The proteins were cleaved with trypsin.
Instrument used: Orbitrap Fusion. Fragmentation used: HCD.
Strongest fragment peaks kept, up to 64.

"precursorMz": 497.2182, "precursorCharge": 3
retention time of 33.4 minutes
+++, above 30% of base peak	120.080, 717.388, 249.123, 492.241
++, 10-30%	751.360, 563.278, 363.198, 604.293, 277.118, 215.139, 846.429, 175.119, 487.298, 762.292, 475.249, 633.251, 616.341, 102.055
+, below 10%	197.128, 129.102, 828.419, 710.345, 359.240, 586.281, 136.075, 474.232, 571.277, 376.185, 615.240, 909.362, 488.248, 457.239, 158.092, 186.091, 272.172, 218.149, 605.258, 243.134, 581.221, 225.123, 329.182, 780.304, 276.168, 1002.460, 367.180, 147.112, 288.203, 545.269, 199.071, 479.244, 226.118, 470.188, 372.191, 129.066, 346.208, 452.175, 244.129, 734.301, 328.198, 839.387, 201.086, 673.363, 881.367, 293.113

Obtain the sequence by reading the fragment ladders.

The 3+ precursor ion, m/z 497.2182, has neutral mass 1488.633 Da.

The y series is read from the C-terminus and starts from water plus a proton (19.018):
y1 175.119: +156.101 = R
y2 276.168: +101.049 = T
y3 363.198: +87.030 = S
y4 492.241: +129.043 = E
y5 563.278: +71.037 = A
y6 710.345: +147.067 = F
y7 839.387: +129.042 = E
y8 1002.460: +163.073 = Y
Subtract the last y ion from the whole peptide (MH+): 487.18 = residues left unassigned

Sequence with mass gaps: {487.18}YEFAESTR.

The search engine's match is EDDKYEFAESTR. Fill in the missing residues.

487.18: EDDK, 487.191 by calculation
The peptide's calculated mass is 1488.637 Da.

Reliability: 99%
Peaks accounted for: 175.119 [y(1)], 276.168 [y(2)], 363.198 [y(3)], 492.241 [y(4)], 563.278 [y(5)], 710.345 [y(6)], 839.387 [y(7)], 1002.460 [y(8)], 780.304 [b(6)], 158.092 [y(1)-NH3], 474.232 [y(4)-H2O], 545.269 [y(5)-H2O], 470.188 [b(4)-H2O], 633.251 [b(5)-H2O], 762.292 [b(6)-H2O], 909.362 [b(7)-H2O], 102.055 [a(1)], 201.086 [int. AE], 244.129 [int. DK], 249.123 [int. EF-CO], 277.118 [int. EF], 293.113 [int. YE], 120.080 [imm(F)], 136.075 [imm(Y)]